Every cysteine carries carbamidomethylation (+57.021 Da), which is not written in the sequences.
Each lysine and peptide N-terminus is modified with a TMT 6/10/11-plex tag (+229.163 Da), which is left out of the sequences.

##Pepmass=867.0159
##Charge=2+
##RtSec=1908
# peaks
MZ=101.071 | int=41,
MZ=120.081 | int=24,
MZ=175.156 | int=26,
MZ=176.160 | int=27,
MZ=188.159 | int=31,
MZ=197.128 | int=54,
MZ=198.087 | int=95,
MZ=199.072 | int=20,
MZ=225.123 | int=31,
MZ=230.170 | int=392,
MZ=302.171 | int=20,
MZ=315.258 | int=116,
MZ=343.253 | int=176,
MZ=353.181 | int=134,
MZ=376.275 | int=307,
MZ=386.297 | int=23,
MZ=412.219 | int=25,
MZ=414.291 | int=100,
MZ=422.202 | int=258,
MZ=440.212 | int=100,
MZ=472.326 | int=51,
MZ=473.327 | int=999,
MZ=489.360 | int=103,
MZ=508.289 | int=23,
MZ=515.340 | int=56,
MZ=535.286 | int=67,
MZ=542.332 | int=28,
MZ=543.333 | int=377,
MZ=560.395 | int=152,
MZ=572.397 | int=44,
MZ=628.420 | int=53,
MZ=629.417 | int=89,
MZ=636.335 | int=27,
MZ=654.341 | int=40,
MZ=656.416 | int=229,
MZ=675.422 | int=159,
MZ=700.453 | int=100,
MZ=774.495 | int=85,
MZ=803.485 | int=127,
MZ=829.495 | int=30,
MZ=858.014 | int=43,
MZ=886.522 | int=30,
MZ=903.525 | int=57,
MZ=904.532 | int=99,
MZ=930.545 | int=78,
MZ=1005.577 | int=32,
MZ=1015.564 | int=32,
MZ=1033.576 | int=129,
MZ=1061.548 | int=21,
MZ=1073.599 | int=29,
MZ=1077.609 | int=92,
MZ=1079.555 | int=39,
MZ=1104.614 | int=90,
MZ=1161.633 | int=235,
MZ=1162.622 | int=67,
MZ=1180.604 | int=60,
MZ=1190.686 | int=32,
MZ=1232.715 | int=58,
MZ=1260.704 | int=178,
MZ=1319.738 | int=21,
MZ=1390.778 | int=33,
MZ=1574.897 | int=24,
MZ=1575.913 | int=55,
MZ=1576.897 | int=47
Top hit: LAEIFTEAGVPK
Match probability: 99%
Next best: none
Precursor error: -0.2 ppm
Intensity explained: 70%
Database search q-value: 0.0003
From protein: Aldehyde dehydrogenase 9 family member A1 (ALDH9A1, A0A8V0Y9P9)
Protein positions: 277-288
Protein's organism: Gallus gallus
Observed mass: 1732.017 Da
What each peak is: 120.081 Imm-F; 197.128 internal VP; 230.170 tag ion; 315.258 a1; 343.253 b1; 376.275 y1; 386.297 a2; 414.291 b2; 473.327 y2; 515.340 a3; 543.333 b3; 572.397 y3; 628.420 a4; 629.417 y4; 656.416 b4; 700.453 y5; 803.485 b5; 829.495 y6; 858.014 parent-H2O^2; 886.522 b6-H2O; 904.532 b6; 930.545 y7; 1005.577 a7; 1015.564 b7-H2O; 1033.576 b7; 1077.609 y8; 1104.614 b8; 1161.633 b9; 1190.686 y9; 1232.715 a10; 1260.704 b10; 1319.738 y10; 1390.778 y11

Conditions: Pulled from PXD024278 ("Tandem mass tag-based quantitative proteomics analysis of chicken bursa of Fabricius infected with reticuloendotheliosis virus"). The specimen is from Gallus gallus. Conditions of this sample: strain: specific-pathogen-free chicken; material: bursa of Fabricius; fraction: 5. Proteolysis: trypsin. The spectra come from Q Exactive Plus, and fragmentation was by HCD.